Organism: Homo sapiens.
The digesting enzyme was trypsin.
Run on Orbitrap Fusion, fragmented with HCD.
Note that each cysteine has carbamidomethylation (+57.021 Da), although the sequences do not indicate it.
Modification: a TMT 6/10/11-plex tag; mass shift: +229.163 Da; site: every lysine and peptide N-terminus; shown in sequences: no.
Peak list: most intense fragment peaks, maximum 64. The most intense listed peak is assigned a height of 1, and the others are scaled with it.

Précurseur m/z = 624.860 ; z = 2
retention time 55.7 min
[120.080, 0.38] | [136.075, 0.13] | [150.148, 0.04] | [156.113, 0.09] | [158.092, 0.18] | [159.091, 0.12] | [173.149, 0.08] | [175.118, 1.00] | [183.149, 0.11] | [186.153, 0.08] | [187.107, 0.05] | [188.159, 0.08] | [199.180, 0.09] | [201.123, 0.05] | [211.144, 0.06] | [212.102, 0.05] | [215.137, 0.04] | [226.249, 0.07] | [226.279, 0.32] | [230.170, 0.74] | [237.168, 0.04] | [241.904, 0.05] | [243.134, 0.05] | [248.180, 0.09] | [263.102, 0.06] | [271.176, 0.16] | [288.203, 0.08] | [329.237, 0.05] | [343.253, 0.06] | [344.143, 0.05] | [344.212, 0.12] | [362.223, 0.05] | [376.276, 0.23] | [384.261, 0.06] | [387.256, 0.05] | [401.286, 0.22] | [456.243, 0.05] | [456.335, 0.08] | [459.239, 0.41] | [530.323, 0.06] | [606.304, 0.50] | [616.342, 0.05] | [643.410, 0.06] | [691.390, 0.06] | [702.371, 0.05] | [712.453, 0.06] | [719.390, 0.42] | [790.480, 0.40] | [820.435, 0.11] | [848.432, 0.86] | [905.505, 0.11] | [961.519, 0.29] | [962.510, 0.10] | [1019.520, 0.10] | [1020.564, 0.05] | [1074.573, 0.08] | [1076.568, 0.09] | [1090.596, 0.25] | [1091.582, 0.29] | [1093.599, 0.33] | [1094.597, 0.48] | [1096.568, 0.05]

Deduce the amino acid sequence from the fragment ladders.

The uncharged mass of the precursor at m/z 624.860 (2+) is 1247.705 Da.

Starting from water plus a proton (19.018), the y series reads from the C-terminus:
y1 175.118: +156.100 = R
y2 288.203: +113.085 = L/I
y3 401.286: +113.083 = L/I
y4 530.323: +129.037 = E
y5 643.410: +113.087 = L/I
y6 790.480: +147.070 = F
y7 905.505: +115.025 = D
Mass difference, last y ion to MH+: 343.21 = N with the terminal +229.16

From a start of one proton (1.007), the b ions read from the N-terminal end:
b1 344.212: +343.205 = N with the terminal +229.16
b2 459.239: +115.027 = D
b3 606.304: +147.065 = F
b4 719.390: +113.086 = L/I
b5 848.432: +129.042 = E
b6 961.519: +113.087 = L/I
From the end of the b ladder to the whole peptide (MH+, less water): 269.18 = tentatively L/I + R, order unknown

The sequence assigned to this spectrum is NDFLELLR, and its computed mass is 1247.708 Da. The ladders do not distinguish L from I.

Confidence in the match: 0.99
Peak annotations: 120.080 -> F immonium, 158.092 -> y1-NH3, 175.118 -> y1, 215.137 -> int LE-CO, 230.170 -> cleaved tag, 243.134 -> int LE, 263.102 -> int DF, 271.176 -> y2-NH3, 288.203 -> y2, 344.212 -> b1, 384.261 -> y3-NH3, 401.286 -> y3, 459.239 -> b2, 530.323 -> y4, 606.304 -> b3, 616.342 -> p-NH3++, 643.410 -> y5, 691.390 -> a4, 702.371 -> b4-NH3, 719.390 -> b4, 790.480 -> y6, 820.435 -> a5, 848.432 -> b5, 905.505 -> y7, 961.519 -> b6